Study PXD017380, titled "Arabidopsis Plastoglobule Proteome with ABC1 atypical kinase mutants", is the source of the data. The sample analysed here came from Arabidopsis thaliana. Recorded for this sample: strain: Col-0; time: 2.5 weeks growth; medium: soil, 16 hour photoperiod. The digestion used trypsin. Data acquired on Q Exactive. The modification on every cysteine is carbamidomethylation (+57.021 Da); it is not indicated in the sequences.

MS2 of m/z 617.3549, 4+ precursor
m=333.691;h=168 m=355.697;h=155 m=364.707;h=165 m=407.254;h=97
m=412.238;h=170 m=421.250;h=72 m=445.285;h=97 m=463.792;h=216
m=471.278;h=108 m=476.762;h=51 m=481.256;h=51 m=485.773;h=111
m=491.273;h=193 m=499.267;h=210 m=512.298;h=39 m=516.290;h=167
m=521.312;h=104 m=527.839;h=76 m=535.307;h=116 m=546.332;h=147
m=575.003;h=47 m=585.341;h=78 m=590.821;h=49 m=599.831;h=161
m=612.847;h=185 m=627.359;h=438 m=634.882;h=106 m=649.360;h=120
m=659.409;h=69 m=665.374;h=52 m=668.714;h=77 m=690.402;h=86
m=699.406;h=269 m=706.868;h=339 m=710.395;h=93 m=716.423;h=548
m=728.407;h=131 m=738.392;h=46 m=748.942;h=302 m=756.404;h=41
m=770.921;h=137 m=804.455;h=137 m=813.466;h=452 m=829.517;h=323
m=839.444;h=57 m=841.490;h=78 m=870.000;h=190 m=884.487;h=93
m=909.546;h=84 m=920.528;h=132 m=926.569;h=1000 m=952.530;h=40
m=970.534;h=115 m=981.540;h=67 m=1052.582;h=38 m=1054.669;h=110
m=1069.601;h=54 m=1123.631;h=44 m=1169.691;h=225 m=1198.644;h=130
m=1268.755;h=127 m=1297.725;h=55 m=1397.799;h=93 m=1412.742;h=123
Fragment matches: nothing assigned
Candidate peptides: unidentified
Precursor neutral mass: 2465.390 Da